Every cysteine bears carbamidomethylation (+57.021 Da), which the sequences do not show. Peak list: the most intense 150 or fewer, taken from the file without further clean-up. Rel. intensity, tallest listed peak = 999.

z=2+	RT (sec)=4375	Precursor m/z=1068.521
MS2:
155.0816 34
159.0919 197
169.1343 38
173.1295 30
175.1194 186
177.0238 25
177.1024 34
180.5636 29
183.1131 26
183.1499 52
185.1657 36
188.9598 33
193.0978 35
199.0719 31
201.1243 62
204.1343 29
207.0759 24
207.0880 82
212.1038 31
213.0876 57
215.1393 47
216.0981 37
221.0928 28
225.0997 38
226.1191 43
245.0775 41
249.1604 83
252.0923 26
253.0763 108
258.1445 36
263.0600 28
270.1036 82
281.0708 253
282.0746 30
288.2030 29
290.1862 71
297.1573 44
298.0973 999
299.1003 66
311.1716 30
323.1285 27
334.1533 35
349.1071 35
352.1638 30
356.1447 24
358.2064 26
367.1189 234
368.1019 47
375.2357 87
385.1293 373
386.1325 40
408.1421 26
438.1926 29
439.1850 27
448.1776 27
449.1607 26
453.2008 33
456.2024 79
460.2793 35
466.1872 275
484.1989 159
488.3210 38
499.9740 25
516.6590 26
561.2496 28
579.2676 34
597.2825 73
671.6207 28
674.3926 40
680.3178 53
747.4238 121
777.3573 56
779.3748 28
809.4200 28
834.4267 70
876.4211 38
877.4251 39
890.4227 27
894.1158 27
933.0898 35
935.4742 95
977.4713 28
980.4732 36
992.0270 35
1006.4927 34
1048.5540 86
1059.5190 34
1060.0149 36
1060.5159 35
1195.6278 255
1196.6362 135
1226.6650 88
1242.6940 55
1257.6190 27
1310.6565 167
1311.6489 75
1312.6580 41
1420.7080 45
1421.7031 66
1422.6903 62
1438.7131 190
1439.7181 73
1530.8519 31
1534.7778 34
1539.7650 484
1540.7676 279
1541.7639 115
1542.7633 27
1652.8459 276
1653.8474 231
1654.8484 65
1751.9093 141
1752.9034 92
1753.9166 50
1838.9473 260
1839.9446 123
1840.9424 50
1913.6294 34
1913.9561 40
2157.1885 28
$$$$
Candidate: CHSVITQDFLTCWLSIR [secure, 99%]
Modified residues: only the fixed ones | Formula: C94H146N26O27S2 | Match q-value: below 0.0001 | Protein's organism: Homo sapiens | Stretches of unproven order: C1-H2
What each peak is: 175.12: y1 | 288.20: y2 | 375.24: y3 | 488.32: y4 | 674.39: y5 | 834.43: y6 | 935.47: y7 | 1048.55: y8 | 1195.63: y9 | 1310.66: y10 | 1438.71: y11 | 1539.77: y12 | 1652.85: y13 | 1751.91: y14 | 1838.95: y15 | 298.10: b2 | 385.13: b3 | 484.20: b4 | 597.28: b5 | 358.21: y3-NH3 | 1420.71: y11-H2O | 367.12: b3-H2O | 466.19: b4-H2O | 579.27: b5-H2O | 680.32: b6-H2O | 270.10: a2 | 456.20: a4 | 1059.52: precursor-H2O++ | 173.13: internal LS-CO | 183.11: internal LS-H2O | 201.12: internal LS | 207.09: internal HS-H2O | 215.14: internal IT | 225.10: internal HS | 561.25: internal LTCW | 159.09: imm(W) | 299.10: b2 13C | 386.13: b3 13C | 1060.01: precursor-H2O++ 13C | 1060.52: precursor-H2O++ 13C2 | 1196.64: y9 13C | 1311.65: y10 13C | 1312.66: y10 13C2 | 1421.70: y11-H2O 13C | 1439.72: y11 13C | 1540.77: y12 13C | 1541.76: y12 13C2 | 1542.76: y12 13C3 | 1653.85: y13 13C | 1654.85: y13 13C2 | 1752.90: y14 13C | 1753.92: y14 13C2 | 1839.94: y15 13C | 1840.94: y15 13C2

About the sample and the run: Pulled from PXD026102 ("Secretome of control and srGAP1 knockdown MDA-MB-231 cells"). Material from Homo sapiens was analysed. Recorded for this sample: strain: MDA-MB-231; material: conditioned medium (secretome); health: breast cancer; time: 48 h conditioning. Enzyme used for proteolysis: trypsin. The instrument was Q Exactive HF.